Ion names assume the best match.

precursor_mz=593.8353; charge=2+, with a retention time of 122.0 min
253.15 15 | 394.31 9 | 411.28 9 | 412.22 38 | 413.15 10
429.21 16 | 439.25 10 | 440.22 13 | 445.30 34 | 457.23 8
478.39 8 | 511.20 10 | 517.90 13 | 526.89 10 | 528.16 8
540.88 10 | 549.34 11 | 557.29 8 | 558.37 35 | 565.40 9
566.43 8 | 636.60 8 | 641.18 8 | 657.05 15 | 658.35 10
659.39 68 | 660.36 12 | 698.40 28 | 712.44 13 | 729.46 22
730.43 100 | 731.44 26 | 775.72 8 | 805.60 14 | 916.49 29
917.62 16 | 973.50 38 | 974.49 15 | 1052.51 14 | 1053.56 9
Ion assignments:
y(3) +FLR(+10): 445.30
y(4) +L: 558.37
y(5) +T: 659.39
y(6) +A: 730.43
y(7) +W: 916.49
y(8) +G: 973.50
b(4): 457.23
b(5) +A: 528.16
y(6)-H2O: 712.44
y(8)-H2O²⁺: 478.39
b(3)-H2O: 253.15
b(4)-H2O: 439.25
b(4)-NH3: 440.22
b(5)-NH3: 511.20
a(4): 429.21
y(5)+i: 660.36
y(6)+i: 731.44
y(7)+i: 917.62
y(8)+i: 974.49
Shortlist:
1) VNGWATLFLR(+10) - very strong
Elemental formula: C50[13C]6H85N11[15N]4O13
Monoisotopic mass: 1185.6534 Da
Error: +2.2 ppm
Bond coverage: 6 of 9
Taxon: Homo sapiens
Stretches of unproven order: V1-N2, F8-R10

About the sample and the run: Biological source: Homo sapiens. The protease here was trypsin. Spectra were acquired by CID fragmentation; the instrument was LTQ Orbitrap Velos. The fragment scans are low resolution (about ±0.5 m/z).